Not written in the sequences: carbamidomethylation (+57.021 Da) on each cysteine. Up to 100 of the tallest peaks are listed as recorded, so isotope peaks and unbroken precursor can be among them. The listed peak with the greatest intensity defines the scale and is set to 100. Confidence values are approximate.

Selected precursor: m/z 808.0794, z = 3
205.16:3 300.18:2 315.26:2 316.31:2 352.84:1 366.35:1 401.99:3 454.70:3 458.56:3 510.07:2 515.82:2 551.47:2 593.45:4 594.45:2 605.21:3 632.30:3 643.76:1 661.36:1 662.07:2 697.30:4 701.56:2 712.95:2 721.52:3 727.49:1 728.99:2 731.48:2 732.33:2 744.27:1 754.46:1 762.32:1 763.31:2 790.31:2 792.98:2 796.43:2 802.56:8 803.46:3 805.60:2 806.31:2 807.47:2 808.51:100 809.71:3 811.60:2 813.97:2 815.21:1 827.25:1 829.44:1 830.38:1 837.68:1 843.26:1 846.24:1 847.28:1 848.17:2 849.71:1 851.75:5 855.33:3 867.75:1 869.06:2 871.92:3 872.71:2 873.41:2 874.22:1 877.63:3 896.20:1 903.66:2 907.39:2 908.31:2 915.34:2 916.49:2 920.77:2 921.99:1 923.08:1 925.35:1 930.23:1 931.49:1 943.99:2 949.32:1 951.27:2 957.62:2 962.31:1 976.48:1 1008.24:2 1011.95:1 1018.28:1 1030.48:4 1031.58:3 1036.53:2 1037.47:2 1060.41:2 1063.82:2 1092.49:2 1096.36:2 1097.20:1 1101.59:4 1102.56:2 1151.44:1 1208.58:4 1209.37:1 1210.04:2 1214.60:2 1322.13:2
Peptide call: RMSQEVAIDALGDEWKGYVVR
Posterior probability: 0.99
Chemical formula: C106H168N30O33S; Calculated mass: 2421.2111 Da; Precursor error: +2.2 ppm; Matched intensity: 22%; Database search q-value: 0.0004; Stretches of unproven order: R1-E5, E14-W15, Y18-R21
Marked peaks: 366.35 = b_6++ | 401.99 = b_7++ | 458.56 = b_8++ | 515.82 = b_9++ | 551.47 = b_10++ | 593.45 = y_5 | 594.45 = y_5 iso1 | 605.21 = y_10++ | 632.30 = b_5 | 661.36 = y_11++ | 697.30 = y_12++ | 721.52 = y_6 | 731.48 = b_6 | 754.46 = y_13++ | 851.75 = b_15++ | 896.20 = y_16++ | 943.99 = b_17++ | 1030.48 = b_9 | 1031.58 = b_9 iso1 | 1036.53 = y_8 | 1101.59 = b_10 | 1102.56 = b_10 iso1 | 1151.44 = y_9 | 1208.58 = y_10 | 1214.60 = b_11

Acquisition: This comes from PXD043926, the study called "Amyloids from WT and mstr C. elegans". Species: Caenorhabditis elegans. Experimental condition: strain: N2; genotype: wild type; material: whole worms; time: young adult; extract: amyloid enrichment (water-recovered, NaCl-precipitated insoluble fraction). Digestion was done with trypsin. Measured on Orbitrap Fusion Lumos (HCD). Fragment masses are of low resolution, good to about 0.5 m/z.